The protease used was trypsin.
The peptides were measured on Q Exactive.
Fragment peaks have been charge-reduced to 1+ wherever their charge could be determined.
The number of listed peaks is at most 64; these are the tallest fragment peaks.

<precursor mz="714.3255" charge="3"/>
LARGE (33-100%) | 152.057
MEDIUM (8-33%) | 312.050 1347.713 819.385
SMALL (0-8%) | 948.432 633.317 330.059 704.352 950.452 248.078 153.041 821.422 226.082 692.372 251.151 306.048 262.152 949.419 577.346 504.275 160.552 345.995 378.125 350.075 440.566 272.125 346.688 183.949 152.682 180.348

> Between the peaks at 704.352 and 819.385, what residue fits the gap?
The gap comes to 115.033. The residue that fits is aspartate (D), residue mass 115.027.

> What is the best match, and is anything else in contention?
IHLGGVDEENEEDAELERS (confidence 99%)

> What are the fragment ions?
251.15 b2 | 262.15 y2 | 272.13 internal GVD | 346.69 b7^2 | 504.28 y4 | 577.35 b6 | 633.32 y5 | 692.37 b7 | 704.35 y6 | 819.39 y7 | 821.42 b8 | 948.43 y8 | 950.45 b9

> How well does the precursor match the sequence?
Calculated m/z 714.3258 implies an error of -0.5 ppm.

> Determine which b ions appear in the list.
b2, b6, b7, b8 and b9.

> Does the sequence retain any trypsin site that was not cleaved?
Yes, 1: after R18.

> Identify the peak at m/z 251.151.
The signal at m/z 251.151 is annotated b2: the first 2 residues (IH), charge 1+.